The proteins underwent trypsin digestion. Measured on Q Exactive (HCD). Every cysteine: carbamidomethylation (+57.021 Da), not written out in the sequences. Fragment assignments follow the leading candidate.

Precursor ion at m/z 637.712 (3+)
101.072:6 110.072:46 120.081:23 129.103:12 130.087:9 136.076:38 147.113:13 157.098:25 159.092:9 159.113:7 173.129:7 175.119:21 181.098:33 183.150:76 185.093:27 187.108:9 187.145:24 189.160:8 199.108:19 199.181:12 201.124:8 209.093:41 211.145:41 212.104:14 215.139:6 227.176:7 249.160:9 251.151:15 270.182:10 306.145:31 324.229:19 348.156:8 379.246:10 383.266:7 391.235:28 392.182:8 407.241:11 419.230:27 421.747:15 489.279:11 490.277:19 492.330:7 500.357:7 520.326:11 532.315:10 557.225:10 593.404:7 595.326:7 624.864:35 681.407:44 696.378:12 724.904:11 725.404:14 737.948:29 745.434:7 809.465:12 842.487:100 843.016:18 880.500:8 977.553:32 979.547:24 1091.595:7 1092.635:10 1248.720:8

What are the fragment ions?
[(842.487, "y6"), (183.150, "PL-CO internal"), (110.072, "H immonium"), (681.407, "y11++"), (209.093, "b2-H2O"), (211.145, "PL internal"), (624.864, "y10++"), (306.145, "b3-H2O"), (737.948, "y12++"), (419.230, "b4-H2O"), (157.098, "GV internal"), (979.547, "y7"), (175.119, "y1"), (199.108, "a2"), (490.277, "y7++"), (324.229, "PLL internal"), (843.016, "y14++"), (251.151, "LH internal"), (421.747, "y6++"), (212.104, "PN internal"), (199.181, "LL-CO internal"), (129.103, "GV-CO internal"), (407.241, "GVLH internal"), (270.182, "LGV internal"), (1092.635, "y8"), (532.315, "b5-H2O"), (1248.720, "y10"), (745.434, "y5"), (227.176, "LL internal"), (383.266, "LLGV internal"), (593.404, "PLLLGV internal")]

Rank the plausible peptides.
EPPLLLGVLHPNTK[GG]LR
Chance of being right: 99%

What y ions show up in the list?
y1, y5, y6, y7, y8, y10, y11, y12 and y14.

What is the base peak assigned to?
The peak at m/z 842.487 is y6: the last 6 residues (PNTKLR), charge 1+.

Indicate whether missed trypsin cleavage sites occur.
Missed sites: 0.

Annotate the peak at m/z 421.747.
m/z 421.747 is identified as y6++, representing the last 6 residues (PNTKLR), charge 2+.